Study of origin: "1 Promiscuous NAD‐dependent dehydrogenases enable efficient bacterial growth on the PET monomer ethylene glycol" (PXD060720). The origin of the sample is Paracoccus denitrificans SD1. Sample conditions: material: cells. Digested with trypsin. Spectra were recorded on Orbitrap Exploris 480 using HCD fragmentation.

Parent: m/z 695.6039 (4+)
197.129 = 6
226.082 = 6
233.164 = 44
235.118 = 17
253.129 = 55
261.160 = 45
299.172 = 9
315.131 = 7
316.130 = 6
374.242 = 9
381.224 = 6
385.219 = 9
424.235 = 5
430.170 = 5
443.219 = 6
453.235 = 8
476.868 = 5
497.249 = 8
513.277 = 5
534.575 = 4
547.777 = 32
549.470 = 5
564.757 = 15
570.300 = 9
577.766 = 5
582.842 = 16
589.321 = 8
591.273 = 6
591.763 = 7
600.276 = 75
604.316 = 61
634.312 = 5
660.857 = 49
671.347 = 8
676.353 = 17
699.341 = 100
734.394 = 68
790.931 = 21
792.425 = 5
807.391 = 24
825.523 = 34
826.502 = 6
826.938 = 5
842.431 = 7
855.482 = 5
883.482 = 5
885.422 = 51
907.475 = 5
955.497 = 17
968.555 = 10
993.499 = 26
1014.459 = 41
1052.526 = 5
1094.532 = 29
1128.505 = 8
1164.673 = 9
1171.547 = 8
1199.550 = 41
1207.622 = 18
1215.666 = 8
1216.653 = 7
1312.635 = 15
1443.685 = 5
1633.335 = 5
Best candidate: RIDQGEWENALFILTSVMSHAKPH
P(correct): 99%
Chemical formula: C124H191N35O36S; Theoretical neutral mass: 2778.3912 Da; Mass error: -1.7 ppm; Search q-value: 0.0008; From protein: 3-hydroxy-D-aspartate aldolase (bhcC, A1B8Z1); Location: 275-298; Species: Paracoccus denitrificans; Cleavage: one end was not made by the enzyme; Residues whose order the peaks leave open: R1-D3, S16-V17, H20-A21, P23-H24
Fragment assignments:
y_2: 253.13
y_3: 381.22
y_5: 589.32
y_6: 676.35
y_7: 807.39
y_9: 993.50
y_9++: 497.25
y_10: 1094.53
y_10++: 547.78
y_11: 1207.62
y_11++: 604.32
y_12++: 660.86
y_13++: 734.39
y_14++: 790.93
y_16++: 883.48
b_3: 385.22
b_4: 513.28
b_5: 570.30
b_6: 699.34
b_7: 885.42
b_7++: 443.22
b_8: 1014.46
b_9: 1128.51
b_9++: 564.76
b_10: 1199.55
b_10++: 600.28
b_11: 1312.64
b_18++: 1052.53
y_2-H2O: 235.12
b_10-H2O++: 591.27
b_10-NH3++: 591.76
a_6: 671.35
a_10: 1171.55
int. LF-CO: 233.16
int. LF: 261.16
int. NAL: 299.17
int. QGE: 315.13
int. EW: 316.13
int. LFI: 374.24
int. WEN: 430.17